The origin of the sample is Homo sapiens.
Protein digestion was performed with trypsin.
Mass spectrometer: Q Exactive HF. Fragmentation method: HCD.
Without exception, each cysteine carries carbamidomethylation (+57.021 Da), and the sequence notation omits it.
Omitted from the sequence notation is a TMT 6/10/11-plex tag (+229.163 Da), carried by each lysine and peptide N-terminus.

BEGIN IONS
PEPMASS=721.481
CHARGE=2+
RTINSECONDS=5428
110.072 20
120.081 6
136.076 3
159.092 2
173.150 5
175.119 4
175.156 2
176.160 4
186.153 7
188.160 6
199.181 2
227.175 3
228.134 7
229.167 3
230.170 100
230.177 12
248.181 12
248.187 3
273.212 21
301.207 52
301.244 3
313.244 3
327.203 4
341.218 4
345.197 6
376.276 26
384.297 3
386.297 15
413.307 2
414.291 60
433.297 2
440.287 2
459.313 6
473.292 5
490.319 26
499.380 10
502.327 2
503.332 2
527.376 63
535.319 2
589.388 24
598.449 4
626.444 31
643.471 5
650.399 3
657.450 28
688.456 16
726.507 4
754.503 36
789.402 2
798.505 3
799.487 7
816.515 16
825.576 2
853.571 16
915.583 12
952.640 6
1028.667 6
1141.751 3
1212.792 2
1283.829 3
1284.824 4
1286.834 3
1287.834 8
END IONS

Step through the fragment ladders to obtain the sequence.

Since the precursor at m/z 721.481 has charge 2+, its neutral mass is 1440.947 Da.

Here is the y series, read from the C-terminus and starting from water plus a proton (19.018):
y1 376.276: +357.258 = K(+229.16)
y2 490.319: +114.043 = N
y3 589.388: +99.069 = V
y4 688.456: +99.068 = V
y5 816.515: +128.059 = Q
y6 915.583: +99.068 = V
y7 1028.667: +113.084 = L/I
y8 1141.751: +113.084 = L/I
Between the last y ion and the whole peptide (MH+): 300.20 = A with the terminal +229.16

From the N-terminus, the b series, with one proton (1.007) as its origin:
b1 301.207: +300.200 = A with the terminal +229.16
b2 414.291: +113.084 = L/I
b3 527.376: +113.085 = L/I
b4 626.444: +99.068 = V
b5 754.503: +128.059 = Q
b6 853.571: +99.068 = V
b7 952.640: +99.069 = V
Delta (MH+ - H2O - last b): 471.30 = a gap that fits K(+229.16) + N (order open)

Peptide match ALLVQVVNK; calc. mass 1440.943 Da. Note that the steps do not separate L from I.

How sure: 99%
Identified fragments: int(LL-CO) = 199.181, int(LL) = 227.175, int(VQ) = 228.134, tag ion = 230.170, a1 = 273.212, b1 = 301.207, int(VQV) = 327.203, int(LVQ) = 341.218, y1 = 376.276, a2 = 386.297, b2 = 414.291, int(LVQV) = 440.287, y2-NH3 = 473.292, y2 = 490.319, a3 = 499.380, b3 = 527.376, y3 = 589.388, a4 = 598.449, b4 = 626.444, y4 = 688.456, a5 = 726.507, b5 = 754.503, y5-NH3 = 799.487, y5 = 816.515, a6 = 825.576, b6 = 853.571, y6 = 915.583, b7 = 952.640, y7 = 1028.667, y8 = 1141.751